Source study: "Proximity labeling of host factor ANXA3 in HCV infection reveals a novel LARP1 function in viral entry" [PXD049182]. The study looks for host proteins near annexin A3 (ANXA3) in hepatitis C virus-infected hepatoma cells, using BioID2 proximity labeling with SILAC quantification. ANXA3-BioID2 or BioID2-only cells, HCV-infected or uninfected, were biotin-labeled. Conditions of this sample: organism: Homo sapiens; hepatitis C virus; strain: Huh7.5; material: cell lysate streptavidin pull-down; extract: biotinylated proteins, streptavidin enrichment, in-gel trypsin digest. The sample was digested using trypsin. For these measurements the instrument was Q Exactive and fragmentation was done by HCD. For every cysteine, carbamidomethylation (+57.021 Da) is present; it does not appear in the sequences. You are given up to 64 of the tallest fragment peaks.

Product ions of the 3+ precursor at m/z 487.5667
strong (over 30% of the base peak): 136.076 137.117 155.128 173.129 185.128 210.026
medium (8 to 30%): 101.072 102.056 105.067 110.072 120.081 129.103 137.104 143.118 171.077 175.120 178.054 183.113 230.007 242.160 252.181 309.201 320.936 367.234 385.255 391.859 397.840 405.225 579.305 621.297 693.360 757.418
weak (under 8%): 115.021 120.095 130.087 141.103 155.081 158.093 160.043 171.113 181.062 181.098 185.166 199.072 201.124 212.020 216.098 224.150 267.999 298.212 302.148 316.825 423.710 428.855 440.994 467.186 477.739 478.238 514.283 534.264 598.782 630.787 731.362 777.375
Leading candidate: SIR(+10.01)PDNM(+15.99)SEYSK(+8.01)
Confidence: confident, 99%
Intensity explained: 45%
Backbone bonds with an ion: 9 of 11
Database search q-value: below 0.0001
Neutral mass: 1459.678 Da
Order not fixed by the main ion series: S1-I2, P4-D5
Annotated peaks:
ion	m/z
y1-H2O	137.12
a2	173.13
immonium Y	136.08
y1	155.13
y2	242.16
y3	405.23
b6	693.36
b5	579.31
y5	621.30
immonium E	102.06
b3	367.23
b2-H2O	183.11
b2	201.12
y5-H2O 2+	302.15
y10 2+	630.79
y4	534.26
y2-H2O	224.15